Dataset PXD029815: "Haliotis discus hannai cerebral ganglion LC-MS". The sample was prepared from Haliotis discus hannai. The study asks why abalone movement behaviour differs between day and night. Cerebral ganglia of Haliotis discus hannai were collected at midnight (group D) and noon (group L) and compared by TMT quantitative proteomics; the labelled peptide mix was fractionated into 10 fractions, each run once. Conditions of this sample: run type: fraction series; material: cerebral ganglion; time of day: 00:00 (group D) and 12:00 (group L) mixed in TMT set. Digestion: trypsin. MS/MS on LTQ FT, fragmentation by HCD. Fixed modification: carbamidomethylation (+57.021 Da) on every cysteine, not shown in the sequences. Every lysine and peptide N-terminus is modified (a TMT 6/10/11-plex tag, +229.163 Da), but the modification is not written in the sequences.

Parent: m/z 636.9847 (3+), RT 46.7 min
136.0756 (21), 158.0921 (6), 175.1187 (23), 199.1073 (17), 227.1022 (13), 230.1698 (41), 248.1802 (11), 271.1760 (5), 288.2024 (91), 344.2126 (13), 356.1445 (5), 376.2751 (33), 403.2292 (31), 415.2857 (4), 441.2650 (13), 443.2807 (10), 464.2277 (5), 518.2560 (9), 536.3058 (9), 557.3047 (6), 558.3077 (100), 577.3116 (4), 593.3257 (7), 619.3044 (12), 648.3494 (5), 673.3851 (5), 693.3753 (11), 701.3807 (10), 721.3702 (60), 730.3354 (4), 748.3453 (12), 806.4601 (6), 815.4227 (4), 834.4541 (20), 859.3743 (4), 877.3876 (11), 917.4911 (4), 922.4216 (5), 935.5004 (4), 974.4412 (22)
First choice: NVDYLTPEETN(+0.98)DLR (prob. 0.99)
Molecular formula: C79[13C]4H130N19[15N]O31 | Calculated monoisotopic mass: 1907.9315 Da | Error: +0.4 ppm | Residues the ladder does not order: none
Interpreted peaks: 136.08 is immonium Y | 158.09 is y1-NH3 | 175.12 is y1 | 199.11 is int. TP | 227.10 is int. PE | 230.17 is intact tag | 271.18 is y2-NH3 | 288.20 is y2 | 344.21 is b1 | 356.14 is int. PEE | 403.23 is y3 | 415.29 is a2 | 443.28 is b2 | 518.26 is y4 | 558.31 is b3 | 619.30 is y5 | 693.38 is a4 | 721.37 is b4 | 730.34 is y6-H2O | 748.35 is y6 | 806.46 is a5 | 834.45 is b5 | 859.37 is y7-H2O | 877.39 is y7 | 917.49 is b6-H2O | 935.50 is b6 | 974.44 is y8